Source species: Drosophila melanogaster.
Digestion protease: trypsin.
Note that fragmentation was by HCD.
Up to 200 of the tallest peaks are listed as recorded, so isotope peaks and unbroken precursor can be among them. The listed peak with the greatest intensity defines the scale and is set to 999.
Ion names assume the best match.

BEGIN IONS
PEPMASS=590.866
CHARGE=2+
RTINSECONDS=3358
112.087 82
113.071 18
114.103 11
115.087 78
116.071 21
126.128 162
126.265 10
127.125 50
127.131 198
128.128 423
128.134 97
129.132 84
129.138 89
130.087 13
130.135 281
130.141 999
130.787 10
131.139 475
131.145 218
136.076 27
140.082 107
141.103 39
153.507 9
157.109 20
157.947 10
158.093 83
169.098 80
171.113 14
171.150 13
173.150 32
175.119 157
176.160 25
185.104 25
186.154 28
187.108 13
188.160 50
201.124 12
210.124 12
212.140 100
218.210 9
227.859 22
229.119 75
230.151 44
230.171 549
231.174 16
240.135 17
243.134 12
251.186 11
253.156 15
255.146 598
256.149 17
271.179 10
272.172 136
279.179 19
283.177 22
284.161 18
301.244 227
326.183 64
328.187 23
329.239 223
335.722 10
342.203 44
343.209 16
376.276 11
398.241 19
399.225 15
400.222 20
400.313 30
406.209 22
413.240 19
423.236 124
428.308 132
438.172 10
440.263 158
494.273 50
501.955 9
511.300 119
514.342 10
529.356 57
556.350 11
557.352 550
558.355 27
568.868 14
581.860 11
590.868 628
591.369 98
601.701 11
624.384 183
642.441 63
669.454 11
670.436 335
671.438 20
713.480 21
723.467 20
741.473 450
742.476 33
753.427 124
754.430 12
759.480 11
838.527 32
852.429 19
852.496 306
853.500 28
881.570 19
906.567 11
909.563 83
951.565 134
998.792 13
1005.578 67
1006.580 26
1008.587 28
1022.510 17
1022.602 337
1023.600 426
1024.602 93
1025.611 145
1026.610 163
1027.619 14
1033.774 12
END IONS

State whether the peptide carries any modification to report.
The answer is yes: a TMT 6/10/11-plex tag on the N-terminus.

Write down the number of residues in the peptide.
The peptide is 9 residues long.

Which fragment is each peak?
y1: 175.12
y2: 272.17
y4: 440.26
y5: 511.30
y6: 624.38
y7: 753.43
y8: 852.50
b1: 329.24
b2: 428.31
b3: 557.35
b4: 670.44
b5: 741.47
b6: 838.53
b7: 909.56
y1-H2O: 157.11
y1-NH3: 158.09
y2-NH3: 255.15
y3-NH3: 326.18
y4-NH3: 423.24
y5-NH3: 494.27
b5-H2O: 723.47
a1: 301.24
a2: 400.31
a3: 529.36
a4: 642.44
a5: 713.48
a7: 881.57
precursor-H2O++: 581.86
precursor++: 590.87
internal AP-CO: 141.10
internal AP: 169.10
internal VE-CO: 201.12
internal VE: 229.12
internal APA: 240.14
internal EI: 243.13
internal VEI: 342.20
internal VEIA: 413.24
R-NH3 immonium: 112.09
cleaved tag: 230.17
reporter: 126.13
reporter: 127.13
reporter: 127.13
reporter: 128.13
reporter: 128.13
reporter: 129.13
reporter: 129.14
reporter: 130.14
reporter: 130.14
reporter: 131.14
reporter: 131.15
cleaved tag iso1: 231.17
y2-NH3 iso1: 256.15
internal VEI iso1: 343.21
b3 iso1: 558.36
precursor++ iso1: 591.37
b4 iso1: 671.44
b5 iso1: 742.48
y7 iso1: 754.43
y8 iso1: 853.50

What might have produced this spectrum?
[+229.1629]-VVEIAPAPR, 99%